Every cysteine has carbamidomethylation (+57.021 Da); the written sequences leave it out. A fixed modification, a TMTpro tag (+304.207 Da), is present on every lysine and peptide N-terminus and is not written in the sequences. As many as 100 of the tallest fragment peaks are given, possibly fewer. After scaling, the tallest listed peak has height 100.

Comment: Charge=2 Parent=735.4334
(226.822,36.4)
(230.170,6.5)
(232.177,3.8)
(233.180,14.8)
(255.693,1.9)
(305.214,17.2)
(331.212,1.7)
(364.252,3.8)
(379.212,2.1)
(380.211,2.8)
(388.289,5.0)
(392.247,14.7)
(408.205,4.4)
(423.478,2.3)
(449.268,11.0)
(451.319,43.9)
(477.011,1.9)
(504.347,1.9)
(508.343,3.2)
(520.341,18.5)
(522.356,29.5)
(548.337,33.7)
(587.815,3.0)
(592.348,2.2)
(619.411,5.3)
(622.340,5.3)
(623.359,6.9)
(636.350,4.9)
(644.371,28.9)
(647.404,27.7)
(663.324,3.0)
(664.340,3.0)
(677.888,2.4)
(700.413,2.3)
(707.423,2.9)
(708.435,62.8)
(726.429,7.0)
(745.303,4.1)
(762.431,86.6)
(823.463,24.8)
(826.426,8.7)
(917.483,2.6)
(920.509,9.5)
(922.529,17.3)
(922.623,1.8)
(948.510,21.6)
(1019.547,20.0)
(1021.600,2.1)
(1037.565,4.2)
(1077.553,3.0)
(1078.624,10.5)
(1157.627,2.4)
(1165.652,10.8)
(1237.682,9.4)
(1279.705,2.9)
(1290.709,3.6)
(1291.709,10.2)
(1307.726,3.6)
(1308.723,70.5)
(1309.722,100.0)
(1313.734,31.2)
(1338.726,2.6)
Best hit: SGVVDWAK 99%
Modifications: only the fixed ones
Formula: C55[13C]14H110N12[15N]4O18
Mass error: -0.9 ppm
Matched intensity: 53%
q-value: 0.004
Peptide ends: one end was not made by the enzyme
Peak annotations: tag ion (305.214); a1 (364.252); b1 (392.247); b2 (449.268); y1 (451.319); y2-18 (504.347); a3 (520.341); y2 (522.356); b3 (548.337); a4 (619.411); b4 (647.404); y3 (708.435); prec-18(2+) (726.429); b5 (762.431); y4 (823.463); a6 (920.509); y5 (922.529); b6 (948.510); b7 (1019.547); y6 (1021.600); y7 (1078.624)

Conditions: Proteins were proteolysed with trypsin. Instrument: Orbitrap Fusion Lumos.